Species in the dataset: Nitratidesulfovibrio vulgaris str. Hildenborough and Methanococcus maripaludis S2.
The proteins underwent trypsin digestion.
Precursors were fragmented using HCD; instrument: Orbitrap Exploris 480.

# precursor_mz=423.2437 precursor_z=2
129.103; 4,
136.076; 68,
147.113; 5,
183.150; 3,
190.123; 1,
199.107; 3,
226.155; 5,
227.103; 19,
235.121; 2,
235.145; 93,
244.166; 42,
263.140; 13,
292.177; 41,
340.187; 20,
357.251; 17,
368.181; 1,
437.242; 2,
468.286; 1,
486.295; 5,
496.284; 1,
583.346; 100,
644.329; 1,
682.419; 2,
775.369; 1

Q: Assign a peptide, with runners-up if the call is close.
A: YVPELPK, probability 99%

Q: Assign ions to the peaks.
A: 147.113 (y1) | 244.166 (y2) | 357.251 (y3) | 486.295 (y4) | 583.346 (y5) | 292.177 (y5²⁺) | 682.419 (y6) | 263.140 (b2) | 129.103 (y1-H2O) | 226.155 (y2-H2O) | 468.286 (y4-H2O) | 235.145 (a2) | 199.107 (int PE-CO) | 227.103 (int PE) | 340.187 (int PEL) | 437.242 (int PELP) | 136.076 (Y immonium)

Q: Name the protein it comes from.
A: Tetrahydromethanopterin S-methyltransferase subunit C (mtrC, Q6LWZ2, Methanococcus maripaludis), residues 254 to 260.

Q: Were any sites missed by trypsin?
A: No missed cleavages.